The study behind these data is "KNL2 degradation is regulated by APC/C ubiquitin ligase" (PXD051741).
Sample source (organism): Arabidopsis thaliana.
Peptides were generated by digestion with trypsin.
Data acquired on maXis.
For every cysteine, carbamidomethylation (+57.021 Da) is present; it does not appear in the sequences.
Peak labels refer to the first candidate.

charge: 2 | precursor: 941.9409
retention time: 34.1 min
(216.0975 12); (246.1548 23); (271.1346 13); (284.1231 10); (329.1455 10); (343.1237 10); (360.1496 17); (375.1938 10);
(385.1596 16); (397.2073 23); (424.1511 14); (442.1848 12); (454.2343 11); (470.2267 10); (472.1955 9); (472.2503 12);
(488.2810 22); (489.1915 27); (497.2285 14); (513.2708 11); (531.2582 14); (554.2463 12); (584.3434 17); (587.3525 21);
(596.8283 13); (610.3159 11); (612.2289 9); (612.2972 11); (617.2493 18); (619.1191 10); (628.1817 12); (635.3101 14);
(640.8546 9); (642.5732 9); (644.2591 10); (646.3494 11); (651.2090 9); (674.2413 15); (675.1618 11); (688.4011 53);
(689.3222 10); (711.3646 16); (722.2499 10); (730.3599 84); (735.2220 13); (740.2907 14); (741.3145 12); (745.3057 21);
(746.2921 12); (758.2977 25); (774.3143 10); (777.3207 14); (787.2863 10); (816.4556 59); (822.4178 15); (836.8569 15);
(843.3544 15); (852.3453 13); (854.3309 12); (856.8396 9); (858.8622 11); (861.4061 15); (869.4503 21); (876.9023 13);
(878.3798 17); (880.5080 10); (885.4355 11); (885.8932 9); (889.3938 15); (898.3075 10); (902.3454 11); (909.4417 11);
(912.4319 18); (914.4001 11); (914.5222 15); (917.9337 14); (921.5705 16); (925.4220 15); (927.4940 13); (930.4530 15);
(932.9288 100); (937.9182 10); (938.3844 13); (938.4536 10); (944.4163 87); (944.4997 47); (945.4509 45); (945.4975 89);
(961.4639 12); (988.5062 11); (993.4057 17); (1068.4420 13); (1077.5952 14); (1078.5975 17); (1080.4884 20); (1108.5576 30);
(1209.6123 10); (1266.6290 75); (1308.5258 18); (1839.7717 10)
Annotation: y2 +AR at 246.1548, y3 +E at 375.1938, y4 +L at 488.2810, y5 +V at 587.3525, y6 +T at 688.4011, y8 +GA at 816.4556, y9 +E at 945.4975, y10 +Y at 1108.5576, y11 +T at 1209.6123, y12 +G at 1266.6290, b2 +QS at 216.0975, b4 +GS at 360.1496, b5 +E at 489.1915, b6 +Q at 617.2493, b9 +GTY at 938.3844, y9-H2O at 927.4940, b4-NH3 at 343.1237, b8-NH3 at 758.2977, p-H2O^2+ at 932.9288
Interpretation: QSGSEQGTYEGATVLEAR
Assignment confidence: high, 99%
PTMs: none
Monoisotopic mass: 1881.8704 Da
Precursor mass error: -1.7 ppm
Intensity explained: 33%
Bond coverage: 13 of 17
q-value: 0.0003
Order taken from the database: Q1-S2, G3-S4, G11-A12, A17-R18